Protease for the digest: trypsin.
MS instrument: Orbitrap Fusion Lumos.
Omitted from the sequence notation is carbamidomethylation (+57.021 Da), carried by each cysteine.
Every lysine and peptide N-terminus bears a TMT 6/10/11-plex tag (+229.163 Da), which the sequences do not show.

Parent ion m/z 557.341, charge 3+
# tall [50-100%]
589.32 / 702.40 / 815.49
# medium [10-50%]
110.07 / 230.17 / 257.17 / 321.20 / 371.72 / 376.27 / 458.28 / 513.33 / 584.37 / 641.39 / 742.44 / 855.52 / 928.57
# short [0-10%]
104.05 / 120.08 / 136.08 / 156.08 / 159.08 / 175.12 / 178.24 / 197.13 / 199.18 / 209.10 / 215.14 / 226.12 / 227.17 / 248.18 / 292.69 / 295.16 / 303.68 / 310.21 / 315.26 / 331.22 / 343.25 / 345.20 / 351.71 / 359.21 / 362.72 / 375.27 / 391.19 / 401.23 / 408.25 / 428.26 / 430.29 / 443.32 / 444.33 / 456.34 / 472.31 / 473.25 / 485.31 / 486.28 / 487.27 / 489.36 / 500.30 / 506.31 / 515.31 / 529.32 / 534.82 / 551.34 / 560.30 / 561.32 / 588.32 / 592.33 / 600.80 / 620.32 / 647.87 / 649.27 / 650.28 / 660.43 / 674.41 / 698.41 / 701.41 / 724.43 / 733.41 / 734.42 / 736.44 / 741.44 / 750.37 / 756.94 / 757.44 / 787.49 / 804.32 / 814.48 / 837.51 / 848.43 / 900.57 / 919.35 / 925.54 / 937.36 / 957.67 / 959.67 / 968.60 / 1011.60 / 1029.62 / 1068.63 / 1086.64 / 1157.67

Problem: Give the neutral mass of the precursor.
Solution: Using (m/z − 1.00728) × 3, the mass is 1669.001 Da.

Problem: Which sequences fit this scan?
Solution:
1) EVMILITGAHK: 0.99

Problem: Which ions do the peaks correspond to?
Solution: {"104.05": "immonium M", "110.07": "immonium H", "159.08": "internal-TG", "197.13": "internal-IT-H2O", "199.18": "internal-IL-CO", "209.10": "internal-AH", "215.14": "internal-IT", "227.17": "internal-IL", "230.17": "intact tag", "257.17": "y2++", "292.69": "y3++", "321.20": "y4++", "331.22": "a1+", "359.21": "b1+", "362.72": "y5-H2O++", "371.72": "y5++", "376.27": "y1+", "428.26": "y6++", "430.29": "a2+", "458.28": "b2+", "513.33": "y2+", "551.34": "precursor-H2O+++", "584.37": "y3+", "589.32": "b3+", "641.39": "y4+", "647.87": "b10++", "674.41": "a4+", "702.40": "b4+", "724.43": "y5-H2O+", "742.44": "y5+", "787.49": "a5+", "815.49": "b5+", "837.51": "y6-H2O+", "855.52": "y6+", "900.57": "a6+", "928.57": "b6+", "968.60": "y7+", "1011.60": "b7-H2O+", "1029.62": "b7+", "1068.63": "b8-H2O+", "1086.64": "b8+", "1157.67": "b9+"}

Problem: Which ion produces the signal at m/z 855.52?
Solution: For m/z 855.52, the assignment is y6+: the last 6 residues (ITGAHK), charge 1+.

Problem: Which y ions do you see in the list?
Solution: y1, y2, y3, y4, y5, y6 and y7.

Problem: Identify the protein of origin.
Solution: Glucosamine-6-phosphate isomerase (GNPDA1, A0ABI8AIC2), residues 219 to 229 (other genes whose proteins hold it: 1).

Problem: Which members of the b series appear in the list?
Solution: b1, b2, b3, b4, b5, b6, b7, b8, b9 and b10.